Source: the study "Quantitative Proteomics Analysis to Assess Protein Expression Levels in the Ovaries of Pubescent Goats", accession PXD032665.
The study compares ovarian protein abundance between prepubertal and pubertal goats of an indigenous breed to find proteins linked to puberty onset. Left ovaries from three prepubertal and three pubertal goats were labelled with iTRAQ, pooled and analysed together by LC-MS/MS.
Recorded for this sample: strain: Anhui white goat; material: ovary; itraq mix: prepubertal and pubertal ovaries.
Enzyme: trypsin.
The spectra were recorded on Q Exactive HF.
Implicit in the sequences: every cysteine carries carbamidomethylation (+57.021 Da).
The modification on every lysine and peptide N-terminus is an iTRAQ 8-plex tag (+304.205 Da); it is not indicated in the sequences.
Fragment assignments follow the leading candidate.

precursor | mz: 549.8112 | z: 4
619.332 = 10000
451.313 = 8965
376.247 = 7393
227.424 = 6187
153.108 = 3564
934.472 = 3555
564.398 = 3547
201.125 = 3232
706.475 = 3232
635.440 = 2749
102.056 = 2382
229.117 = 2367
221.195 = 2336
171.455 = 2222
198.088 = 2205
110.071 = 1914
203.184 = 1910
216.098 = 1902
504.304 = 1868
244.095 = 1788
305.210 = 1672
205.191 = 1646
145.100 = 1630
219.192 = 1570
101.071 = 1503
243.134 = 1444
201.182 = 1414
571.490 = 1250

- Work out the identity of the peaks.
    451.31 y(1)
  564.40 y(2)
  635.44 y(3)
  706.48 y(4)
  376.25 b(1)
  504.30 b(2)
  619.33 b(3)
  934.47 b(6)
  198.09 internal-NT-H2O
  216.10 internal-NT
  229.12 internal-DL
  243.13 internal-LE
  101.07 Q immonium
  102.06 E immonium
  305.21 cleaved tag

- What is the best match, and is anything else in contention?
  AQDLSDLENTVAALK
Posterior probability: 0.99

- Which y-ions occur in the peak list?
  y1, y2, y3 and y4.